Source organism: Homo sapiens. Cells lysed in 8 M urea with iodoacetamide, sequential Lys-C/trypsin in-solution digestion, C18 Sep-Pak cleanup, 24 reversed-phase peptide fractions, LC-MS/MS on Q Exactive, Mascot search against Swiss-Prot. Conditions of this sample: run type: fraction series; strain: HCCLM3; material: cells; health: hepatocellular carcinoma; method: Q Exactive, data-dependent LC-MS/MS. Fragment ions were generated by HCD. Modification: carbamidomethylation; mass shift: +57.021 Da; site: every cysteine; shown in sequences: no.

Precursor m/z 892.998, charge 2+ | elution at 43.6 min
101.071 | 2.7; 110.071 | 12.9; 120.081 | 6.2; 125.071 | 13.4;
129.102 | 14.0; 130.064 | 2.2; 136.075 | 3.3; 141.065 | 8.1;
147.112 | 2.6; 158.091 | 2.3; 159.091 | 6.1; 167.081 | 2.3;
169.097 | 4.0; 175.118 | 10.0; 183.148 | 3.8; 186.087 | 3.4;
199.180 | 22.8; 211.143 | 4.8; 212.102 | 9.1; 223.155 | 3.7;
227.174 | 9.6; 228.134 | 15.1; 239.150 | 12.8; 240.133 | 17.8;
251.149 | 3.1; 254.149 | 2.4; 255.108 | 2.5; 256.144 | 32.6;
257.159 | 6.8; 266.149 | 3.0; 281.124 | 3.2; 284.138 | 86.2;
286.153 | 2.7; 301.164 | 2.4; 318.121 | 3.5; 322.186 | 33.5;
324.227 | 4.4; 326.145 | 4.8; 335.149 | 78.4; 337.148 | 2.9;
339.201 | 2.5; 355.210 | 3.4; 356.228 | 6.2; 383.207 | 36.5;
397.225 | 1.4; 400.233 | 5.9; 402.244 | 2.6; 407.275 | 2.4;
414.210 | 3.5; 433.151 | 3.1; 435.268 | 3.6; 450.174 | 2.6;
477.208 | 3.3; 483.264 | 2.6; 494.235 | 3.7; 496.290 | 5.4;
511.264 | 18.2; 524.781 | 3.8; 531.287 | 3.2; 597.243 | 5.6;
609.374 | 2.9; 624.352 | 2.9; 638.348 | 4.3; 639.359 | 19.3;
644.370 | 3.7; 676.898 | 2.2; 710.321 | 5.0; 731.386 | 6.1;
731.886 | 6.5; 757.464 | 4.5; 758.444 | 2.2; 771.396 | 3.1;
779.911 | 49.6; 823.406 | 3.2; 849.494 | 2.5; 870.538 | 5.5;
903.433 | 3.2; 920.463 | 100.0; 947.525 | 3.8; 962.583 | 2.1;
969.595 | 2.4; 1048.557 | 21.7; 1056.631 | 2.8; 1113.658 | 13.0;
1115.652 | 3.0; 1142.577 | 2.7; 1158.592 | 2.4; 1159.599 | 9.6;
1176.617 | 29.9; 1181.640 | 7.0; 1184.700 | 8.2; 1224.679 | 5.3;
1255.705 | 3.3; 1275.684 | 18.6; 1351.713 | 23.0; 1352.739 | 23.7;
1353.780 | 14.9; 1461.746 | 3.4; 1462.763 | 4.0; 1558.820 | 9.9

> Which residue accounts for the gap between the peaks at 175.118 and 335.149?
Gap of 160.031 observed, consistent with residue mass 160.031 for cysteine (C) with carbamidomethylation.

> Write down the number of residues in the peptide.
It has 14 residues.

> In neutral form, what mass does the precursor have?
Result 1783.981 Da; calc: (m/z − 1.00728) × 2.

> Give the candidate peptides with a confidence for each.
  LIPWVQKPIIFDCR	very high, 99%

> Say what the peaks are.
101.071 = immonium Q, 120.081 = immonium F, 158.091 = y1-17, 159.091 = immonium W, 175.118 = y1, 183.148 = internal IP-28, 199.180 = a2, 211.143 = internal IP, 227.174 = b2, 228.134 = internal VQ, 256.144 = internal PW-28, 257.159 = internal QK, 284.138 = internal PW, 286.153 = internal WV, 318.121 = y2-17, 324.227 = b3, 335.149 = y2, 356.228 = internal VQK, 383.207 = internal PWV, 397.225 = internal IPW, 414.210 = internal WVQ, 433.151 = y3-17, 450.174 = y3, 496.290 = internal IPWV, 511.264 = internal PWVQ, 524.781 = y8^2+, 597.243 = y4, 609.374 = b5, 638.348 = y10^2+, 639.359 = internal PWVQK, 710.321 = y5, 731.386 = y11^2+, 731.886 = y11^2+ 13C, 771.396 = y12-17^2+, 779.911 = y12^2+, 823.406 = y6, 903.433 = y7-17, 920.463 = y7, 962.583 = b8, 1048.557 = y8, 1159.599 = y9-17, 1176.617 = y9, 1275.684 = y10, 1558.820 = y12

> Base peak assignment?
Ion: y7. m/z: 920.463. Corresponds to the last 7 residues (PIIFDCR), charge 1+.